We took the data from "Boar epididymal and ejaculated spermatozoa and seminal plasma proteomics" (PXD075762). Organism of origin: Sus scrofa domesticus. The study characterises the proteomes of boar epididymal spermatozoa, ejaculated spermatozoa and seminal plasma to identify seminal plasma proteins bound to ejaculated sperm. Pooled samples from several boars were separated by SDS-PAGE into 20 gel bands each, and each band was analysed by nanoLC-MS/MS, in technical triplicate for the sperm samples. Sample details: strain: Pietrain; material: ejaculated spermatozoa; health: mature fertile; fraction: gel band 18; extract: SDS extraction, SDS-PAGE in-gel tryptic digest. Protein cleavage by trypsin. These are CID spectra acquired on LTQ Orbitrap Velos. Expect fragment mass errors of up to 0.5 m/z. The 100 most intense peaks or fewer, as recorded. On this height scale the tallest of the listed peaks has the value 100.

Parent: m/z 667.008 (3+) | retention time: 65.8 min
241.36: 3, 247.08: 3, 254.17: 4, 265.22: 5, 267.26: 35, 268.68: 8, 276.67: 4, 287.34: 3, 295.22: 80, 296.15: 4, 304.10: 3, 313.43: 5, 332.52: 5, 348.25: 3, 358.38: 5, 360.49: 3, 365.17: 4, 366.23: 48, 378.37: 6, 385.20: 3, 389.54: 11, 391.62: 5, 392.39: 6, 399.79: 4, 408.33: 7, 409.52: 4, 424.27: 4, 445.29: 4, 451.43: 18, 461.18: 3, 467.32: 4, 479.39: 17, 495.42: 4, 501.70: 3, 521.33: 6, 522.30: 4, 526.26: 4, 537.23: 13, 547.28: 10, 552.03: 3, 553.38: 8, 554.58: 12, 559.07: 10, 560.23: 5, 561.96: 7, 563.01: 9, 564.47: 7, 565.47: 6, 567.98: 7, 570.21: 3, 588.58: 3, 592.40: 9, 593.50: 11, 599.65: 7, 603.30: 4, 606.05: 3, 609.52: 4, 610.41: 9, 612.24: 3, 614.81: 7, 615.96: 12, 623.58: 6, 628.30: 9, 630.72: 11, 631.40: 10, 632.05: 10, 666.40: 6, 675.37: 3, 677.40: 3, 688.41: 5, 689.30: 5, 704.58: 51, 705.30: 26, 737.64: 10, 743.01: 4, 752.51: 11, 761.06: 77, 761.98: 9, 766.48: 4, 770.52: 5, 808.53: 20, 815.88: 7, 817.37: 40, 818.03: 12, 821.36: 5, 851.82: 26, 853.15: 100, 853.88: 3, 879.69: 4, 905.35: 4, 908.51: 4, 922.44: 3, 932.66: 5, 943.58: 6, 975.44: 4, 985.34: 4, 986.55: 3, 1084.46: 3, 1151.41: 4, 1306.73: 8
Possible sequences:
#1 FFALLTPTWK[+57.0215]AETTC[+57.0215]R (confidence 0.55)
#2 FFALLTPTWKAE[+57.0215]TTC[+57.0215]R (confidence 0.30)
The peaks do not settle the modification site.
Measured neutral mass: 1998.002 Da
Peak identities under the best match:
* 853.15 = y14++
* 295.22 = b2
* 761.06 = y12++
* 704.58 = y11++
* 366.23 = b3
* 817.37 = y13++
* 267.26 = a2
* 808.53 = y13-H2O++
* 451.43 = a4
* 479.39 = b4
* 537.23 = y4
* 632.05 = b10++
* 737.64 = y6
* 592.40 = b5
* 1306.73 = y10
* 348.25 = b3-H2O
* 922.44 = y7